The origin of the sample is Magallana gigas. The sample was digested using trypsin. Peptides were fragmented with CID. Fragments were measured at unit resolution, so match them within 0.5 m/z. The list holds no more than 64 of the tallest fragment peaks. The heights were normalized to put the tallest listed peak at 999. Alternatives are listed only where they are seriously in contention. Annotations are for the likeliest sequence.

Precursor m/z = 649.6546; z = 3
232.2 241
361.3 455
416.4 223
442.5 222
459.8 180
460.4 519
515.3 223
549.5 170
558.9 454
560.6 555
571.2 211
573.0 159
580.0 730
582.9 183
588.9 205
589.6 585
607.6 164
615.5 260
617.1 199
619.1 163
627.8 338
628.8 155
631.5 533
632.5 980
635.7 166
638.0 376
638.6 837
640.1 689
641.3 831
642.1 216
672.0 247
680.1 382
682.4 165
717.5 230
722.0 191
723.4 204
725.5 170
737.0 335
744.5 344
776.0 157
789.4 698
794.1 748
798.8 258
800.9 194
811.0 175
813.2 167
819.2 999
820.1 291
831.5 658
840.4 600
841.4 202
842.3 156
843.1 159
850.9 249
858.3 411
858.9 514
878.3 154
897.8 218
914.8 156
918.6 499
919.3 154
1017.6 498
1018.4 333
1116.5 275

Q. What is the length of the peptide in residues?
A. 17 residues.

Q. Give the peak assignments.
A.
  232.2 y2
  361.3 y3
  460.4 y4
  589.6 y5
  717.5 y6
  831.5 y7
  416.4 y7(2+)
  515.3 y9(2+)
  580.0 y10(2+)
  722.0 y13(2+)
  850.9 y15(2+)
  789.4 b7
  918.6 b8
  459.8 b8(2+)
  1017.6 b9
  558.9 b10(2+)
  680.1 b12(2+)
  744.5 b13(2+)
  794.1 b14(2+)

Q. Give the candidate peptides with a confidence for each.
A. FVEEQGVEVVNQEVEGR - 0.99

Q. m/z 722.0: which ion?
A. m/z 722.0 is assigned as y13(2+), that is, the last 13 residues (QGVEVVNQEVEGR), charge 2+.

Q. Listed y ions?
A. y2, y3, y4, y5, y6, y7, y9, y10, y13 and y15.

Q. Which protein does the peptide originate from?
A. Myotrophin (A0A8W8N0V6), residues 19 to 35.